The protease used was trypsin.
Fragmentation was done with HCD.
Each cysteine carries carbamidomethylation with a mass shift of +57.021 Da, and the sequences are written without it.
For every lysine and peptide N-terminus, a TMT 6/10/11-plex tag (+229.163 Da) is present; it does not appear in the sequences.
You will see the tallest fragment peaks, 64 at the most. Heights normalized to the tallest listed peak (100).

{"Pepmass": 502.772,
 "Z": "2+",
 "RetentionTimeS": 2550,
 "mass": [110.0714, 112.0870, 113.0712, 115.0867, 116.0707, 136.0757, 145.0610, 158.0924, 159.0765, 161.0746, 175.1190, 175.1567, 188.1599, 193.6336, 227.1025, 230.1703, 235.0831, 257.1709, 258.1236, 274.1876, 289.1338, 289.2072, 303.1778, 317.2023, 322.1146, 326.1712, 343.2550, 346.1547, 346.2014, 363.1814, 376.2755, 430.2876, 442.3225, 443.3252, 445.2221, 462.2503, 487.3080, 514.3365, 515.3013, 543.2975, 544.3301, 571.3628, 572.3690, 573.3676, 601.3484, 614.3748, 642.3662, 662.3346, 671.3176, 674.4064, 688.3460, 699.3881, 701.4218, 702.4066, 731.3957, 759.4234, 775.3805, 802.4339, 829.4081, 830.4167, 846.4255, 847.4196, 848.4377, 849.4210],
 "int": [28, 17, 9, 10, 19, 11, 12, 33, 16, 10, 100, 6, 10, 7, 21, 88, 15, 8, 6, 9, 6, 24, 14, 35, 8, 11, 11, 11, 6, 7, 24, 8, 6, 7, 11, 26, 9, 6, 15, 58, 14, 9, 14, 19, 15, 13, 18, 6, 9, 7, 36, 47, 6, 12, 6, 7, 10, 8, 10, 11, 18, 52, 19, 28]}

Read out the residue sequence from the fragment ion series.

A neutral mass of 1003.529 Da follows from the precursor at m/z 502.772 with charge 2+.

y series (read from the C-terminus; start 19.018, water plus a proton):
y1 175.1190: +156.1012 = R
y3 363.1814: +188.0624 = tentatively G + M, or S + T, order unknown
y4 462.2503: +99.0689 = V
y6 688.3460: +226.0957 = tentatively E + P, order unknown
MH+ minus the last y ion: 316.19 = S with the terminal +229.16

Beginning at a proton (1.007), read the b ions from the N-terminus:
b1 317.2023: +316.1950 = S with the terminal +229.16
b3 543.2975: +226.0952 = tentatively E + P, order unknown
b4 642.3662: +99.0687 = V
b5 699.3881: +57.0219 = G
From: last b ion; to: whole peptide (MH+ - H2O); difference: 287.14 = tentatively M + R, or T + W, order unknown

Given the precursor mass, the b ion at 699.3881 and the y ion at 175.1190 break bonds that are 131.04 apart: M

The steps fix S<gap 226.0952>VGMR, where a mass stands for residues that they leave open.

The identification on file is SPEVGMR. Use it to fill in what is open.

PE accounts for the 226.0952 gap (calc. 226.095).
Its calculated mass is 1003.532 Da, and the precursor gives 1003.529.

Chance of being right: 0.99
Annotated peaks: [(112.0870, "imm R-NH3"), (158.0924, "y1-NH3+"), (175.1190, "y1+"), (230.1703, "whole tag"), (289.1338, "y2-NH3+"), (289.2072, "a1+"), (317.2023, "b1+"), (326.1712, "int. PEV"), (346.1547, "y3-NH3+"), (363.1814, "y3+"), (445.2221, "y4-NH3+"), (462.2503, "y4+"), (515.3013, "a3+"), (543.2975, "b3+"), (614.3748, "a4+"), (642.3662, "b4+"), (671.3176, "y6-NH3+"), (688.3460, "y6+"), (699.3881, "b5+")]